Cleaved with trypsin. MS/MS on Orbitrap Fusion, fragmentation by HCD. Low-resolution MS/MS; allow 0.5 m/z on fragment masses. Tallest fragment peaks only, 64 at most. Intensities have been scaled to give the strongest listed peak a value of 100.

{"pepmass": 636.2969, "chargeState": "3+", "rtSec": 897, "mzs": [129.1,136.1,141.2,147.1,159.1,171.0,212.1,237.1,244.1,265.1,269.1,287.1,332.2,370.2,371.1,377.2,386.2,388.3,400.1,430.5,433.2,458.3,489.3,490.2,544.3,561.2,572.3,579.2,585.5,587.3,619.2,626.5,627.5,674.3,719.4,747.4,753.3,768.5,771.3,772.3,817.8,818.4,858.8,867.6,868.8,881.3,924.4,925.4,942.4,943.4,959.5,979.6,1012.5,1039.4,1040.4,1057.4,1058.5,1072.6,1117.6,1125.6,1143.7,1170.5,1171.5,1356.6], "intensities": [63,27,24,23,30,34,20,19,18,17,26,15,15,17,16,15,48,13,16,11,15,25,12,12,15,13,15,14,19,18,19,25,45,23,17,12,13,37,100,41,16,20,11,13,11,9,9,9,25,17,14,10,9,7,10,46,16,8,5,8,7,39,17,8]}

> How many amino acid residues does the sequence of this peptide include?
18 residues in total.

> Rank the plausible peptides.
GTQTYSVLDGNPSESHSK [confident]

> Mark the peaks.
y1+ 147.1 | y4+ 458.3 | y5+ 587.3 | y6+ 674.3 | y7+ 771.3 | y7++ 386.2 | y9+ 942.4 | y10+ 1057.4 | y11+ 1170.5 | y13+ 1356.6 | b2+ 159.1 | b3+ 287.1 | b4+ 388.3 | b15++ 768.5 | b17++ 881.3 | y1-H2O+ 129.1 | y7-H2O+ 753.3 | y9-H2O+ 924.4 | y10-H2O+ 1039.4 | b3-H2O+ 269.1 | b4-H2O+ 370.2 | b7-H2O+ 719.4 | imm(Y) 136.1 | y7+ M+1 772.3 | y9+ M+1 943.4 | y10+ M+1 1058.5 | y11+ M+1 1171.5

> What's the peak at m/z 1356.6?
m/z: 1356.6 | Ion: y13+ | Description: the last 13 residues (SVLDGNPSESHSK), charge 1+

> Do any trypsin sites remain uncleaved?
No site was missed.